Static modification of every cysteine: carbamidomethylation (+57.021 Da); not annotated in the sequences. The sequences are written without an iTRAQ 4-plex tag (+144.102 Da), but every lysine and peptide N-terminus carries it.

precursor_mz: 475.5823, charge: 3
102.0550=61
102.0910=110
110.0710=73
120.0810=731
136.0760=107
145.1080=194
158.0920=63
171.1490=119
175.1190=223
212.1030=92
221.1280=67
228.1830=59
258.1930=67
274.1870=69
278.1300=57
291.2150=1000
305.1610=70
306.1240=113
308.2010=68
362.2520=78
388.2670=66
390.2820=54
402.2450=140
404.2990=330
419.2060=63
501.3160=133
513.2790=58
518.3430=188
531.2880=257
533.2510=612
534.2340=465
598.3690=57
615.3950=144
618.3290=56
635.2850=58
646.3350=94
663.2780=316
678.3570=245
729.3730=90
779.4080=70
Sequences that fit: {"LCDLTFEQVR": "99%"}
Formula: C59[13C]3H101N16[15N]O19S | Precursor error: -0.0 ppm | Share of listed intensity explained: 43% | Backbone bonds with an ion: 8 of 9 | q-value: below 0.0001 | Taxon: Mus musculus | Order taken from the database: C2-D3
Explained peaks:
102.0550=61 = immonium E
102.0910=110 = n/a
110.0710=73 = n/a
120.0810=731 = immonium F
136.0760=107 = n/a
145.1080=194 = whole tag
158.0920=63 = y(1)-NH3
171.1490=119 = n/a
175.1190=223 = y(1)
212.1030=92 = n/a
221.1280=67 = n/a
228.1830=59 = n/a
258.1930=67 = b(1)
274.1870=69 = y(2)
278.1300=57 = n/a
291.2150=1000 = n/a
305.1610=70 = n/a
306.1240=113 = n/a
308.2010=68 = n/a
362.2520=78 = n/a
388.2670=66 = n/a
390.2820=54 = n/a
402.2450=140 = y(3)
404.2990=330 = n/a
419.2060=63 = n/a
501.3160=133 = n/a
513.2790=58 = y(4)-H2O
518.3430=188 = n/a
531.2880=257 = y(4)
533.2510=612 = b(3)
534.2340=465 = n/a
598.3690=57 = n/a
615.3950=144 = n/a
618.3290=56 = n/a
635.2850=58 = n/a
646.3350=94 = b(4)
663.2780=316 = n/a
678.3570=245 = y(5)
729.3730=90 = b(5)-H2O
779.4080=70 = y(6)

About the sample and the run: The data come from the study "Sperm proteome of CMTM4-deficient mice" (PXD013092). Organism: Mus musculus. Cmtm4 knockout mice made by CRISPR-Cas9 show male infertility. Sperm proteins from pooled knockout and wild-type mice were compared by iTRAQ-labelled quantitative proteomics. enzyme=trypsin. MS/MS acquired on Q Exactive.